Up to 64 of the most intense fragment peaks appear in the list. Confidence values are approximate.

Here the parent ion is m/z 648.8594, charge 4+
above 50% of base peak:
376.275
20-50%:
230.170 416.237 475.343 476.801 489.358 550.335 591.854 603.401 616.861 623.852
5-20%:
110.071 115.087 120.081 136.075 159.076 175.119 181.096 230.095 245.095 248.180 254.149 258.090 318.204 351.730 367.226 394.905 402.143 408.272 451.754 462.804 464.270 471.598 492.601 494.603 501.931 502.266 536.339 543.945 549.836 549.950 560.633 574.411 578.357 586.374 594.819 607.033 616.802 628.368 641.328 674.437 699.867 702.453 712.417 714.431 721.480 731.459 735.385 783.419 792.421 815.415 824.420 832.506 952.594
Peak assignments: imm. H 110.07; imm. F 120.08; int(TG) 159.08; int(PC(cam)-CO) 230.10; cleaved tag 230.17; int(M(ox)P) 245.10; int(PC(cam)) 258.09; b4+++ 318.20; b2++ 351.73; b5+++ 367.23; y1 376.28; int(PC(cam)SG) 402.14; b3++ 408.27; b6+++ 416.24; b4++ 476.80; y2 489.36; b8+++ 501.93; b8+++ iso1 502.27; b10+++ 549.95; b5++ 550.34; y3-NH3 586.37; y3 603.40; b6++ 623.85; y4 674.44; b2 702.45; y5-NH3 714.43; y5 731.46; b10-H2O++ 815.42; b10++ 824.42; y6 832.51; b4 952.59
Best candidate: (tmt)-K(tmt)DIHFM(ox)PC(cam)SGLTGANIK(tmt) - 0.50; or (tmt)-K(tmt)DIHFM(ox)PC(cam)SGLTGANLK(tmt) - 0.50
The sequence fits with Ile and with Leu.

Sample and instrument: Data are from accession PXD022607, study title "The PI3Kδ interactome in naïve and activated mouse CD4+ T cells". The sample was sourced from Mus musculus. Conditions of this sample: material: CD4+ T cell blasts; extract: streptavidin affinity purification; mixed: p110δ-AviTag vs control pull-down, unstimulated vs TCR-stimulated. Peptides were produced with trypsin as the protease. Instrument used: Q Exactive Plus. Fragmentation used: HCD.